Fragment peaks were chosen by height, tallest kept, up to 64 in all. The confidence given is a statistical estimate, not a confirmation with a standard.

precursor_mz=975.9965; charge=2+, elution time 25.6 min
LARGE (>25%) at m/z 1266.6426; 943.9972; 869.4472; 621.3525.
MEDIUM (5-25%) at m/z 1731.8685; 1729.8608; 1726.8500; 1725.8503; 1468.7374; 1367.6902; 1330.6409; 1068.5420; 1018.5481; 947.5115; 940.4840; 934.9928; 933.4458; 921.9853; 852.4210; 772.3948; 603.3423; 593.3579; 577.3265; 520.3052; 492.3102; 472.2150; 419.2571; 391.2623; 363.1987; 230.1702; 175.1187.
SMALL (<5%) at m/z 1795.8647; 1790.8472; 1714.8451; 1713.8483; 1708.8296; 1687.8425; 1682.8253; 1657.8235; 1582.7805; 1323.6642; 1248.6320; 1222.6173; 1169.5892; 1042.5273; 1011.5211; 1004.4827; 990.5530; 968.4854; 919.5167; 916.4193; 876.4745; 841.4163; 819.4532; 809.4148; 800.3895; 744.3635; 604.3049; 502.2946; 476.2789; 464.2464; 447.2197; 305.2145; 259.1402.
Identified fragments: 175.1187 = y(1) +R, 363.1987 = y(3) +ST, 464.2464 = y(4) +T, 933.4458 = y(9), 1004.4827 = y(10) +A, 1330.6409 = y(14), 419.2571 = b(1) +(+304.21)-N, 520.3052 = b(2) +T, 621.3525 = b(3) +T, 819.4532 = b(5) +PT, 876.4745 = b(6) +G, 947.5115 = b(7) +A, 1018.5481 = b(8) +A, 259.1402 = y(2)-NH3, 447.2197 = y(4)-NH3, 604.3049 = y(6)-CH4SO, 772.3948 = y(8)-CH4SO, 869.4472 = y(9)-CH4SO, 916.4193 = y(9)-NH3, 940.4840 = y(10)-CH4SO, 1011.5211 = y(11)-CH4SO, 1068.5420 = y(12)-CH4SO, 1169.5892 = y(13)-CH4SO, 1266.6426 = y(14)-CH4SO, 1367.6902 = y(15)-CH4SO, 1468.7374 = y(16)-CH4SO, 502.2946 = b(2)-H2O, 603.3423 = b(3)-H2O, 1657.8235 = b(15)-H2O, 391.2623 = a(1), 492.3102 = a(2), 593.3579 = a(3), 919.5167 = a(7), 990.5530 = a(8), 943.9972 = p-CH4SO++, 305.2145 = whole tag
Proposed sequence: (+304.21)-NTTPTGAAPPAGM(+15.99)TSTR (99%)
Modified residues: a TMTpro tag on the N-terminus and oxidation on M13
Elemental formula: C74[13C]7H136N22[15N]2O29S
Monoisotopic mass: 1949.9801 Da
Error: -0.9 ppm
Share of listed intensity explained: 73%
Bonds covered: 10 of 16
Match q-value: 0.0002

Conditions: The material is from Mus musculus. Cryopulverized cerebellum lysed by sonication, DTT/CAA, SP3 cleanup and on-bead Trypsin/LysC digestion; TMTpro labeling and high pH reverse phase fractionation; EASY-nLC 1200, 50 cm EASY-Spray column, Orbitrap Eclipse with MS2, SPS-MS3 or RTS-MS3 acquisition. Sample details: material: cerebellum; tmt mix: wild type and Fmr1 knockout. Digested with trypsin. Peptides were fragmented with HCD and the spectra were recorded on Orbitrap Eclipse.